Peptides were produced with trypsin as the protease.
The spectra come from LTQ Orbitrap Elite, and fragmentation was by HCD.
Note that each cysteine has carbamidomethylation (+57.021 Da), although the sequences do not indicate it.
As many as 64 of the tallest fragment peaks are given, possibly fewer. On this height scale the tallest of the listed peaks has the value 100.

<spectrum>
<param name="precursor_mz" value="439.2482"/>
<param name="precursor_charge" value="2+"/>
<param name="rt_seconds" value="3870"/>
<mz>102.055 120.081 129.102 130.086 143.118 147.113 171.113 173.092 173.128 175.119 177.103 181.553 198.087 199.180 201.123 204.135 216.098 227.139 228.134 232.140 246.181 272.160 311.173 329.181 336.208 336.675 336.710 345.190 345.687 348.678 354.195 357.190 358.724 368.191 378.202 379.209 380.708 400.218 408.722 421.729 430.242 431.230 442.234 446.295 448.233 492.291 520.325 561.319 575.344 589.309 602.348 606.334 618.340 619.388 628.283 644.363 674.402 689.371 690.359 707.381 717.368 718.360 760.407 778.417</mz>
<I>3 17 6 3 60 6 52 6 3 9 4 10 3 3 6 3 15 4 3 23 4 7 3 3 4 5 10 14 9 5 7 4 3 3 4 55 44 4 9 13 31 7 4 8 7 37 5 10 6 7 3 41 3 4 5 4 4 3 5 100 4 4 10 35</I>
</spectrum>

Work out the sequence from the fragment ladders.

The neutral mass is 876.482 Da for the 2+ precursor at m/z 439.2482.

We read the y series from the C-terminus, starting from water plus a proton (19.018):
y1 175.119: +156.101 = R
y2 232.140: +57.021 = G
y3 379.209: +147.069 = F
y4 492.291: +113.082 = L/I
y5 606.334: +114.043 = N
y6 707.381: +101.047 = T
y7 778.417: +71.036 = A
Going from the last y ion to the whole peptide (MH+): 99.07 = V

The b-ion series, read from the N-terminus, with a start of 1.007 (one proton):
b2 171.113: +170.106 = maybe A + V, or G + L/I; order not shown
b3 272.160: +101.047 = T

Spectrum assigned to VATNLFGR (calc. 876.482 Da). The ladders do not distinguish L from I.

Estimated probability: 99%
Fragment assignments: 120.08 F immonium, 143.12 a2, 171.11 b2, 173.09 internal AT, 175.12 y1, 198.09 internal TN-H2O, 216.10 internal TN, 228.13 internal NL, 232.14 y2, 272.16 b3, 311.17 internal TNL-H2O, 329.18 internal TNL, 345.19 y6-H2O++, 354.20 y6++, 368.19 b4-H2O, 379.21 y3, 380.71 y7-H2O++, 400.22 internal ATNL, 430.24 precursor-H2O++, 492.29 y4, 589.31 y5-NH3, 606.33 y5, 689.37 y6-H2O, 690.36 y6-NH3, 707.38 y6, 760.41 y7-H2O, 778.42 y7